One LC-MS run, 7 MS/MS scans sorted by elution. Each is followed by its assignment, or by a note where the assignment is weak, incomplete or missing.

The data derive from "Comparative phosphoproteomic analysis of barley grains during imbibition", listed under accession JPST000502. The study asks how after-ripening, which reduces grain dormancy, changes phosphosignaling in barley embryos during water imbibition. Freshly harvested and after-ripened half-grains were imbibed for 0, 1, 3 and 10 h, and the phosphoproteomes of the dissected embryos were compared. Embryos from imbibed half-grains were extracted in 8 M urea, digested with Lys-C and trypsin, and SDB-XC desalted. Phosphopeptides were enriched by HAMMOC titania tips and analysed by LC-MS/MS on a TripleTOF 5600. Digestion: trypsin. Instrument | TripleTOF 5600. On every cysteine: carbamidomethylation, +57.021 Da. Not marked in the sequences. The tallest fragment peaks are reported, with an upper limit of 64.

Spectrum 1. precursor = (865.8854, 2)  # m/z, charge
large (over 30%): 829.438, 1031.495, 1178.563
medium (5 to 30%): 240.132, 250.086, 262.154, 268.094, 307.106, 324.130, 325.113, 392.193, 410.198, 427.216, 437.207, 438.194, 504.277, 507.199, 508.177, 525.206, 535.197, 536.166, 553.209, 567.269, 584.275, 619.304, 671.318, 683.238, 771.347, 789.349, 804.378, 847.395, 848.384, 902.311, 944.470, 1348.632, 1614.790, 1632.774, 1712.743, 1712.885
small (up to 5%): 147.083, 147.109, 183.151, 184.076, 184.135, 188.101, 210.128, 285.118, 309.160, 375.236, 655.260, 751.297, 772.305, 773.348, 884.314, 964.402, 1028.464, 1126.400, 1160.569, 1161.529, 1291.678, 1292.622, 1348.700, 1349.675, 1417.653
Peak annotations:
- y(2) +SR, 262.154
- y(3) +L, 375.236
- y(4) +E, 504.277
- y(5) +D, 619.304
- y(7) +PL, 829.438
- y(8) +D, 944.470
- y(9) +S, 1031.495
- y(10) +F, 1178.563
- y(11) +I, 1291.678
- y(12) +G, 1348.700
- b(5), 553.209
- b(8) +FSD, 902.311
- y(10)-H2O, 1160.569
- y(10)-NH3, 1161.529
- b(3)-H3PO4, 285.118
- b(5)-H2O, 535.197
- b(5)-NH3, 536.166
- b(6)-NH3, 683.238
- b(8)-H2O, 884.314
- a(2), 188.101
- a(5), 525.206
Best hit: QSS[Phospho]GIFSDPLDELSR, 0.70; alternatively QS[Phospho]SGIFSDPLDELSR, 0.30

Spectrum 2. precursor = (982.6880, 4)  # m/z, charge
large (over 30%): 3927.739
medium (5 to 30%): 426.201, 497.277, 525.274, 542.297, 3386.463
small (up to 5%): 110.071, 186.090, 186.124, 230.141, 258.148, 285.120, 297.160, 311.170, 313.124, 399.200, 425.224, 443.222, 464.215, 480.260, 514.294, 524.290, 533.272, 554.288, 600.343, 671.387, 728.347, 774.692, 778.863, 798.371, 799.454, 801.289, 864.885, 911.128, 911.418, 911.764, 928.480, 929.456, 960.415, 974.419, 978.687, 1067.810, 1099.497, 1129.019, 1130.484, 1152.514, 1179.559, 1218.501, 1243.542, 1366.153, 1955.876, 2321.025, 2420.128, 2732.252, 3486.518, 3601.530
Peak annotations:
- y(6), 600.343
- y(7) +A, 671.387
- y(8) +Q, 799.454
- y(9) +E, 928.480
- y(10)^2 +H, 533.272
- y(14)^2, 778.863
- y(16)^2 +GD, 864.885
- y(22), 2321.025
- y(23) +V, 2420.128
- y(26)^2 +PDV, 1366.153
- y(32), 3386.463
- b(3) +SGI, 258.148
- b(5) +AN, 443.222
- b(6) +V, 542.297
- b(8) +GE, 728.347
- b(23)^2, 1129.019
- y(22)-NH3^2, 1152.514
- b(4)-H2O, 311.170
- b(5)-H2O, 425.224
- b(5)-NH3, 426.201
- b(6)-H2O, 524.290
- b(6)-NH3, 525.274
- b(9)-NH3, 798.371
- b(10)-H2O, 911.418
- b(12)-H3PO4, 1099.497
- precursor, 3927.739
- int QAP, 297.160
- int AAQQ, 399.200
- H immonium, 110.071
Best hit: SGIANVGESNTS[Phospho]PDVVAAQQGHGDESM[Oxidation]QHEQAPSAVAR, 0.60; alternatively SGIANVGES[Phospho]NTSPDVVAAQQGHGDESM[Oxidation]QHEQAPSAVAR, 0.25; alternatively SGIANVGESNT[Phospho]SPDVVAAQQGHGDESM[Oxidation]QHEQAPSAVAR, 0.05

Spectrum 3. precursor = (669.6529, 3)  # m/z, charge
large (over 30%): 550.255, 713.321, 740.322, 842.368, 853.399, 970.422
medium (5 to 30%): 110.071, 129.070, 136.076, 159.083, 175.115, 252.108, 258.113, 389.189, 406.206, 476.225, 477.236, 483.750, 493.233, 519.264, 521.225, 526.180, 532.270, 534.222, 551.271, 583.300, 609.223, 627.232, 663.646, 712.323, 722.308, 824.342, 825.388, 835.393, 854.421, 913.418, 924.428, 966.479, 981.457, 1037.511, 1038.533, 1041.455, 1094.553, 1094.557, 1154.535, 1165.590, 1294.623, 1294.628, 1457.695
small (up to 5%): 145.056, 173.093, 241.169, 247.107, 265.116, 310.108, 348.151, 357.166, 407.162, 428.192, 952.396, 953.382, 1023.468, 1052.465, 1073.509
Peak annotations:
- y(1) +R, 175.115
- y(4) +GSS, 406.206
- y(5) +S, 493.233
- y(6) +G, 550.255
- y(7) +Y, 713.321
- y(7)^2, 357.166
- y(8) +E, 842.368
- y(9) +A, 913.418
- y(10) +G, 970.422
- y(11) +A, 1041.455
- y(11)^2, 521.225
- y(12) +L, 1154.535
- b(5), 526.180
- b(6) +T, 627.232
- b(7) +I, 740.322
- b(8) +I, 853.399
- b(9) +L, 966.479
- b(9)^2, 483.750
- b(10) +A, 1037.511
- b(10)^2, 519.264
- b(11) +G, 1094.553
- b(12) +A, 1165.590
- b(12)^2, 583.300
- b(13) +E, 1294.628
- b(14) +Y, 1457.695
- y(8)-H2O, 824.342
- y(10)-H2O, 952.396
- y(10)-NH3, 953.382
- y(11)-H2O, 1023.468
- b(6)-H2O, 609.223
- b(7)-H2O, 722.308
- b(8)-H2O, 835.393
- a(7), 712.323
- precursor-H2O^3, 663.646
- H immonium, 110.071
- Y immonium, 136.076
Best hit: SEGHDTIILAGAEYGSGSSR, 0.99
Explained intensity: 79%

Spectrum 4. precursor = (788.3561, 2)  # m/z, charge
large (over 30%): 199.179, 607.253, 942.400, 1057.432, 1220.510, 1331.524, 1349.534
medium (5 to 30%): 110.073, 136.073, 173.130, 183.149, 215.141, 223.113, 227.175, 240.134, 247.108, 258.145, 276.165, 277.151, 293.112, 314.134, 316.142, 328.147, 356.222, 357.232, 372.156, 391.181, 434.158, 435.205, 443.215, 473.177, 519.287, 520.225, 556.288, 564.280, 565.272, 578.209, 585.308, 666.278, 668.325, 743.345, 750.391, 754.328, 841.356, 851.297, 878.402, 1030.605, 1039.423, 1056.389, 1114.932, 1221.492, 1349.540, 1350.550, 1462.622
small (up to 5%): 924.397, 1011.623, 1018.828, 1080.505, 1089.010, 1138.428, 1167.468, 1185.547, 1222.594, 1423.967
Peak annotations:
- y(3) +DEK, 391.181
- y(4) +E, 520.225
- y(5) +S, 607.253
- y(6) +F, 754.328
- y(7) +S, 841.356
- y(8) +T, 942.400
- y(9) +D, 1057.432
- y(10) +Y, 1220.510
- y(11) +E, 1349.540
- y(12) +I, 1462.622
- b(2) +II, 227.175
- b(3) +E, 356.222
- b(4) +Y, 519.287
- b(10), 1185.547
- y(2)-H2O, 258.145
- y(8)-H2O, 924.397
- y(9)-H2O, 1039.423
- y(11)-H2O, 1331.524
- y(11)-H2O^2, 666.278
- a(2), 199.179
- int EY, 293.112
- Y immonium, 136.073
- y(11)+i, 1350.550
Best hit: IIEYDTSFSEDEK, 0.99
Explained intensity: 57%

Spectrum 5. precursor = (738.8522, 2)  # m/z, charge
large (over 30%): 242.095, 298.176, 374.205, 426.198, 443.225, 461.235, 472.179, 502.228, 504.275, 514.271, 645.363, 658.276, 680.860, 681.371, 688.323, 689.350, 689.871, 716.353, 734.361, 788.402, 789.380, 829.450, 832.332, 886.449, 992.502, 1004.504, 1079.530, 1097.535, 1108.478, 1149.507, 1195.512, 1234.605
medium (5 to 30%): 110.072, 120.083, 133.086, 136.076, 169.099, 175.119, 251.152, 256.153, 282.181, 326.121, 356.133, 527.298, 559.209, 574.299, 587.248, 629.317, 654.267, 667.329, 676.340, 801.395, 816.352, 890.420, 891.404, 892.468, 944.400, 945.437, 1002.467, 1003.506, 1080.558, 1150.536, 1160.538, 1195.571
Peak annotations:
- y(4), 472.179
- y(5) +S, 559.209
- y(6) +V, 658.276
- y(8) +SS, 832.332
- y(9) +L, 945.437
- y(10) +Y, 1108.478
- y(11) +S, 1195.512
- b(2) +AP, 169.099
- b(3) +I, 282.181
- b(6) +SYL, 645.363
- y(4)-H3PO4, 374.205
- y(5)-H3PO4, 461.235
- y(8)-H3PO4, 734.361
- y(11)-H3PO4, 1097.535
- b(5)-H2O, 514.271
- precursor-H3PO4^2, 689.871
- int PIS, 298.176
- Y immonium, 136.076
Best hit: APISYLSSVSSAS[Phospho]K, 0.95
Explained intensity: 31%

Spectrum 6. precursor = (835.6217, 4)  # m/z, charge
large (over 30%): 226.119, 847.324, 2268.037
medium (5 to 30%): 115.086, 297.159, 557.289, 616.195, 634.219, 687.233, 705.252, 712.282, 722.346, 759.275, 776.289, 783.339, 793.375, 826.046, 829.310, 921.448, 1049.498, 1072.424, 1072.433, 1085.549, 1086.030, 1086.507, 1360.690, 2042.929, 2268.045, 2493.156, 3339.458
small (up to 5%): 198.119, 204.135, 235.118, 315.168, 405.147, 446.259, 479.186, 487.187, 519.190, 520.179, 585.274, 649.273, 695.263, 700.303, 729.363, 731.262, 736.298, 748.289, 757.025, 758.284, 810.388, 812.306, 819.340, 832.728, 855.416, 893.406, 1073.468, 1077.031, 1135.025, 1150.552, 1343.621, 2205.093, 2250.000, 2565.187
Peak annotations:
- y(2) +GK, 204.135
- y(4) +LE, 446.259
- y(6) +M[Oxidation]E, 722.346
- y(7) +A, 793.375
- y(8) +Q, 921.448
- y(9) +Q, 1049.498
- y(10) +T, 1150.552
- y(12) +PL, 1360.690
- y(18), 2042.929
- y(21) +PGA, 2268.037
- y(23) +PQ, 2493.156
- y(24)^3 +A, 855.416
- b(5), 519.190
- b(6) +D, 634.219
- b(7) +A, 705.252
- b(8) +A, 776.289
- b(9) +A, 847.324
- b(11) +PQ, 1072.433
- y(3)-H2O, 315.168
- y(5)-H2O, 557.289
- y(21)-H2O, 2250.000
- y(21)-H3PO4^2, 1085.549
- b(6)-H2O, 616.195
- b(7)-H2O, 687.233
- b(8)-H2O, 758.284
- b(8)-NH3, 759.275
- b(9)-H2O, 829.310
- precursor, 3339.458
- int PQ, 226.119
- int PH, 235.118
- int APQ, 297.159
Best hit: AM[Oxidation]DGQDAAAPQPGAPPHPSS[Phospho]PLTQQAM[Oxidation]ELEGK, 0.70; alternatively AM[Oxidation]DGQDAAAPQPGAPPHPS[Phospho]SPLTQQAM[Oxidation]ELEGK, 0.20

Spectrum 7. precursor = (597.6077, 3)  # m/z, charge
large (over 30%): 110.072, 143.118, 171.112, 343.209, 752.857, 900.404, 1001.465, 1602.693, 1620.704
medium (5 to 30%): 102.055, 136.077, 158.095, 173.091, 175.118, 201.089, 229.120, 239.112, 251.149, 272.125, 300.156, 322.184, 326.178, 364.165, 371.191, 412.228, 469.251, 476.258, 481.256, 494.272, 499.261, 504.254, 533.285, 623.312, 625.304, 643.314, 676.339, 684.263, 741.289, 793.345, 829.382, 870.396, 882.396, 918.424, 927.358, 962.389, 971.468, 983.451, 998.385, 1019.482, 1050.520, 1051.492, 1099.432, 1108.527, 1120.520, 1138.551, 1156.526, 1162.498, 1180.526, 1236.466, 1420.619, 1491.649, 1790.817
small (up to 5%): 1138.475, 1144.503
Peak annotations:
- y(1) +R, 175.118
- y(3) +PA, 343.209
- y(6) +SSS[Phospho], 684.263
- y(7) +G, 741.289
- y(9) +GE, 927.358
- y(10) +A, 998.385
- y(11) +T, 1099.432
- y(14) +ALH, 1420.619
- y(15) +A, 1491.649
- y(16) +E, 1620.704
- b(2) +AV, 171.112
- b(3) +E, 300.156
- b(4) +A, 371.191
- b(11), 1050.520
- y(1)-NH3, 158.095
- y(3)-NH3, 326.178
- y(4)-H3PO4, 412.228
- y(5)-H3PO4, 499.261
- y(7)-H3PO4, 643.314
- y(9)-H3PO4, 829.382
- y(10)-H3PO4, 900.404
- y(11)-H3PO4, 1001.465
- y(16)-H2O, 1602.693
- a(2), 143.118
- int TA, 173.091
- int HT, 239.112
- int LH, 251.149
- int EAA, 272.125
- int ALH, 322.184
- E immonium, 102.055
- H immonium, 110.072
Best hit: AVEAALHTAGEGSSS[Phospho]PAR, 0.95
Explained intensity: 68%